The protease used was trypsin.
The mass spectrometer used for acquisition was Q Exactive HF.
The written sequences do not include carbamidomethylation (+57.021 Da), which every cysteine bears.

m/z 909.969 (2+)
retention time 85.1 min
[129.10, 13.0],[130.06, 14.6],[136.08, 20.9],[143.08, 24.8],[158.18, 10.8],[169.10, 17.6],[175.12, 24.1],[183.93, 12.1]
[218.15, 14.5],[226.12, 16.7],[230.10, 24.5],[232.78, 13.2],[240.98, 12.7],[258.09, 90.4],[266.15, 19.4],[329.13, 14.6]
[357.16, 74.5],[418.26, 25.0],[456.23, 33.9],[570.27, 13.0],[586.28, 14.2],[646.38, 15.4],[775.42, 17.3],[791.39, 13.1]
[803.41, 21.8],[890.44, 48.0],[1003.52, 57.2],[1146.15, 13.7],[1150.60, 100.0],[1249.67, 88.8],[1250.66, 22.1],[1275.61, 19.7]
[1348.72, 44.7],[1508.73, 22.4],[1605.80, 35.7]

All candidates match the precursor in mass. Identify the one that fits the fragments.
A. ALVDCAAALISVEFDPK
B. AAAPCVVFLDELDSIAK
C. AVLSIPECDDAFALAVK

The answer is AAAPCVVFLDELDSIAK, option B. Matching b and y ions: 0 for A, 13 for B and 0 for C.

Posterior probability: 99%
Peak labels:
| m/z | ion |
|---|---|
| 218.15 | y2 +AK |
| 418.26 | y4 +SI |
| 646.38 | y6 +LD |
| 775.42 | y7 +E |
| 890.44 | y8 +D |
| 1003.52 | y9 +L |
| 1150.60 | y10 +F |
| 1249.67 | y11 +V |
| 1348.72 | y12 +V |
| 1605.80 | y14 +PC |
| 803.41 | y14^2 |
| 143.08 | b2 +AA |
| 570.27 | b6 |
| 129.10 | y1-18 |
| 169.10 | int AP |
| 230.10 | int PC-28 |
| 258.09 | int PC |
| 329.13 | int APC |
| 357.16 | int PCV |
| 456.23 | int PCVV |